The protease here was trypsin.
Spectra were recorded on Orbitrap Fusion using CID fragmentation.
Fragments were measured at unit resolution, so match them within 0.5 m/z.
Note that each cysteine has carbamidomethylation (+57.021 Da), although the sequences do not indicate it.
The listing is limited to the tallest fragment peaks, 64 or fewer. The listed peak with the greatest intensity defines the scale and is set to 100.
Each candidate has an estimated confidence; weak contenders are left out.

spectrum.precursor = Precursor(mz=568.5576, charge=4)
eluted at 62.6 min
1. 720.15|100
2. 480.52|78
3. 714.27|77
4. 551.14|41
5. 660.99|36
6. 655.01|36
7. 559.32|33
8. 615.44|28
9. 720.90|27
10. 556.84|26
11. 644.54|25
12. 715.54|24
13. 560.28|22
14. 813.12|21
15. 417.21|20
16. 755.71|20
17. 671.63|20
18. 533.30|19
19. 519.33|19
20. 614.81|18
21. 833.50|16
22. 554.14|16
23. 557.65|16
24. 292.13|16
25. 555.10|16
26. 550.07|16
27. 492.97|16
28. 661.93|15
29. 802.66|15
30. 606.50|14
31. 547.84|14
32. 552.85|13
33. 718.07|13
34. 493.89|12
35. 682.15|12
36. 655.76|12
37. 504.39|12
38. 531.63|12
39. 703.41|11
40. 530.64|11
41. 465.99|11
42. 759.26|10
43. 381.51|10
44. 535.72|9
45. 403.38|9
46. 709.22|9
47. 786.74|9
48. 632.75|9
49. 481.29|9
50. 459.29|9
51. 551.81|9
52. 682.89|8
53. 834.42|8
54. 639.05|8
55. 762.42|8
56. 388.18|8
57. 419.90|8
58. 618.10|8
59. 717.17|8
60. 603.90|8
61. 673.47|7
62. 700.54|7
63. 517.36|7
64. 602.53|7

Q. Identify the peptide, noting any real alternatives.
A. {"MCQVKDAPIQDWVKLAVNR": 0.99}

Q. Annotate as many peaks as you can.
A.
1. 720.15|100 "y12^2+"
2. 480.52|78 "y12^3+"
3. 714.27|77 "y18^3+"
4. 551.14|41 "y9^2+"
5. 660.99|36 "y17^3+"
6. 655.01|36 "none"
7. 559.32|33 "none"
8. 615.44|28 "none"
9. 720.90|27 "none"
10. 556.84|26 "none"
11. 644.54|25 "none"
12. 715.54|24 "none"
13. 560.28|22 "none"
14. 813.12|21 "y14^2+"
15. 417.21|20 "none"
16. 755.71|20 "y13^2+"
17. 671.63|20 "y11^2+"
18. 533.30|19 "none"
19. 519.33|19 "b4"
20. 614.81|18 "none"
21. 833.50|16 "b7"
22. 554.14|16 "none"
23. 557.65|16 "none"
24. 292.13|16 "b2"
25. 555.10|16 "none"
26. 550.07|16 "none"
27. 492.97|16 "none"
28. 661.93|15 "none"
29. 802.66|15 "none"
30. 606.50|14 "none"
31. 547.84|14 "none"
32. 552.85|13 "none"
33. 718.07|13 "none"
34. 493.89|12 "none"
35. 682.15|12 "none"
36. 655.76|12 "none"
37. 504.39|12 "none"
38. 531.63|12 "none"
39. 703.41|11 "none"
40. 530.64|11 "none"
41. 465.99|11 "b8^2+"
42. 759.26|10 "none"
43. 381.51|10 "none"
44. 535.72|9 "none"
45. 403.38|9 "none"
46. 709.22|9 "none"
47. 786.74|9 "b13^2+"
48. 632.75|9 "none"
49. 481.29|9 "none"
50. 459.29|9 "y4"
51. 551.81|9 "none"
52. 682.89|8 "none"
53. 834.42|8 "b7 13C"
54. 639.05|8 "none"
55. 762.42|8 "b6"
56. 388.18|8 "y3"
57. 419.90|8 "none"
58. 618.10|8 "y16^3+"
59. 717.17|8 "none"
60. 603.90|8 "none"
61. 673.47|7 "none"
62. 700.54|7 "y6"
63. 517.36|7 "none"
64. 602.53|7 "none"

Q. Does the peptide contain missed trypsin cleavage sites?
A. 2 skipped, after K5 and K14.

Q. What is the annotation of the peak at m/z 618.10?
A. Ion y16^3+ is the peak at m/z 618.10: the last 16 residues (VKDAPIQDWVKLAVNR), charge 3+.

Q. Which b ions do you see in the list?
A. b2, b4, b6, b7, b8 and b13.

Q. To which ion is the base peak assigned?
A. m/z 720.15 is due to y12^2+, that is, the last 12 residues (PIQDWVKLAVNR), charge 2+.